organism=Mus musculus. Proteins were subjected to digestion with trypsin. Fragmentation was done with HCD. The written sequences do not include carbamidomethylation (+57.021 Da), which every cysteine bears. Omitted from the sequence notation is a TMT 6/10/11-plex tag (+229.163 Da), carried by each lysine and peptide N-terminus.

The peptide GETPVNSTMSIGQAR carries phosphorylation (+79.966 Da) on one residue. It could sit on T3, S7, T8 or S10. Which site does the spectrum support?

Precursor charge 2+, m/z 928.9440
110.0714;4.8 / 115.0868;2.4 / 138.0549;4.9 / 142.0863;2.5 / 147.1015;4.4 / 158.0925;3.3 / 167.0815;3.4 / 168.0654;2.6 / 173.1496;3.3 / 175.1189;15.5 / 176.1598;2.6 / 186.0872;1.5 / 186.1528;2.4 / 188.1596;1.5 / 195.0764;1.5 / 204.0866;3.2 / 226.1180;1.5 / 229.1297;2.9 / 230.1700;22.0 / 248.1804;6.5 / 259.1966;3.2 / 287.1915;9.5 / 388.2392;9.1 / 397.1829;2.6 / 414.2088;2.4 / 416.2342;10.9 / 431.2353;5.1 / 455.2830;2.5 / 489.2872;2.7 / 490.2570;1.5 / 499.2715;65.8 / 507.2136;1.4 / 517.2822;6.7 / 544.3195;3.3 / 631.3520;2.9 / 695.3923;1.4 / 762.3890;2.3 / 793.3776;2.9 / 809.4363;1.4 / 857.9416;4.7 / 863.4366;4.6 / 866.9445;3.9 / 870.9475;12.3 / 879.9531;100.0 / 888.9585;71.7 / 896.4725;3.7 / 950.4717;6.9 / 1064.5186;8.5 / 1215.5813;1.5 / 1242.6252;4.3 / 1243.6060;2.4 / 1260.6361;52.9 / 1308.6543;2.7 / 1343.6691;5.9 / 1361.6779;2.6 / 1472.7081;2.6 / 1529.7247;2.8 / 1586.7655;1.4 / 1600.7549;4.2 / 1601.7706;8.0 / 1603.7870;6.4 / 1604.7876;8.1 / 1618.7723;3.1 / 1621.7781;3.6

y9 at 950.4717, y10 at 1064.5186 and y12 at 1260.6361 will fit T3 but will not fit S7. Ion evidence (y9 at 950.4717, y10 at 1064.5186 and y12 at 1260.6361) fits T3, not T8. Localization to T3 is in line with y9 at 950.4717, y10 at 1064.5186 and y12 at 1260.6361; localization to S10 is not. The site turns out to be T3: GET(ph)PVNSTMSIGQAR.

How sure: very high
Ion assignments: 158.0925: y1-NH3, 175.1189: y1, 186.0872: int. GQ, 229.1297: y2-NH3, 230.1700: intact tag, 259.1966: a1, 287.1915: b1, 388.2392: a2, 414.2088: y4-NH3, 416.2342: b2, 431.2353: y4, 499.2715: b3-H3PO4, 544.3195: y5, 631.3520: y6, 695.3923: b5-H3PO4, 762.3890: y7, 809.4363: b6-H3PO4, 863.4366: y8, 879.9531: prec-H3PO4^2+, 896.4725: b7-H3PO4, 950.4717: y9, 1064.5186: y10, 1215.5813: b10-H3PO4, 1242.6252: y12-H2O, 1243.6060: y12-NH3, 1260.6361: y12, 1343.6691: y13-H3PO4, 1472.7081: y14-H3PO4